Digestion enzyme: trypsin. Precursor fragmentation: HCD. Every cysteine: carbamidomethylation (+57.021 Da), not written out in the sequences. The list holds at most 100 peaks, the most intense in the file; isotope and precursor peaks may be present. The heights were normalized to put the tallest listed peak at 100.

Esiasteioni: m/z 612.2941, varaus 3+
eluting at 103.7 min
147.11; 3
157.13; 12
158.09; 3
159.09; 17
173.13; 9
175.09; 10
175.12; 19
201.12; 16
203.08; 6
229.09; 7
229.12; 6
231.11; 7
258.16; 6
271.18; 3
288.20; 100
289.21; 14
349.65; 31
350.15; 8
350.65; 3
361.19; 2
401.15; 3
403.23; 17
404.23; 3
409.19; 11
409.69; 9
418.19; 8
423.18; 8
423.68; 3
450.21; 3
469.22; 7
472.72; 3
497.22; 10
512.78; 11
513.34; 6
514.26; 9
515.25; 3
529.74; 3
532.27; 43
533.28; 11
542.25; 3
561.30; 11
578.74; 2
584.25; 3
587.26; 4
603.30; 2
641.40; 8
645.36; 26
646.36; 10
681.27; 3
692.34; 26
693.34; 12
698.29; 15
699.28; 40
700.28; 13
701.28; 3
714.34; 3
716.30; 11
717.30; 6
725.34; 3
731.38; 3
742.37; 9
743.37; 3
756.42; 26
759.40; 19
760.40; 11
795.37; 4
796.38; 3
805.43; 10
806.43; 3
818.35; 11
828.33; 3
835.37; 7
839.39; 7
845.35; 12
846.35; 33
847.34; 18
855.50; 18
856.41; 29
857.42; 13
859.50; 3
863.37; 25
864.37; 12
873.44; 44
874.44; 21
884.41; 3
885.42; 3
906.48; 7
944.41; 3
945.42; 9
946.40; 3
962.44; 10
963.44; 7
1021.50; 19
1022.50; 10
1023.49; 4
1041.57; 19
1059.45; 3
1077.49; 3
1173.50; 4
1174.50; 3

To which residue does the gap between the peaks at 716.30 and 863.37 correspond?
The two peaks differ by 147.07; this matches phenylalanine (F), residue mass 147.07.

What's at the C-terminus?
R (arginine).

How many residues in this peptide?
Residue count: 15.

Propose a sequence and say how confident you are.
QFTHSDFVNNLEDLR (confident, 99%)

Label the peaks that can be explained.
158.09 y1-NH3
175.12 y1
201.12 internal DL-CO
229.09 internal NN
229.12 internal DL
271.18 y2-NH3
288.20 y2
289.21 y2 isotope
349.65 b6-H2O++
350.15 b6-H2O++ isotope
350.65 b6-H2O++ 2nd isotope
361.19 internal FVN
403.23 y3
404.23 y3 isotope
423.18 b7-H2O++
423.68 b7-H2O++ isotope
472.72 b8-H2O++
497.22 b4-NH3
514.26 y4-H2O
515.25 y4-NH3
529.74 b9-H2O++
532.27 y4
533.28 y4 isotope
584.25 b5-NH3
587.26 b10-NH3++
645.36 y5
646.36 y5 isotope
698.29 b6-H2O
699.28 b6-NH3
700.28 b6-NH3 isotope
701.28 b6-NH3 2nd isotope
716.30 b6
717.30 b6 isotope
742.37 y6-NH3
743.37 y6-NH3 isotope
759.40 y6
760.40 y6 isotope
835.37 a7
845.35 b7-H2O
846.35 b7-NH3
847.34 b7-NH3 isotope
856.41 y7-NH3
857.42 y7-NH3 isotope
863.37 b7
864.37 b7 isotope
873.44 y7
874.44 y7 isotope
945.42 b8-NH3
962.44 b8
963.44 b8 isotope
1059.45 b9-NH3
1173.50 b10-NH3
1174.50 b10-NH3 isotope

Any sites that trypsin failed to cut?
Zero.

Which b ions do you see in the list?
b6, b7 and b8.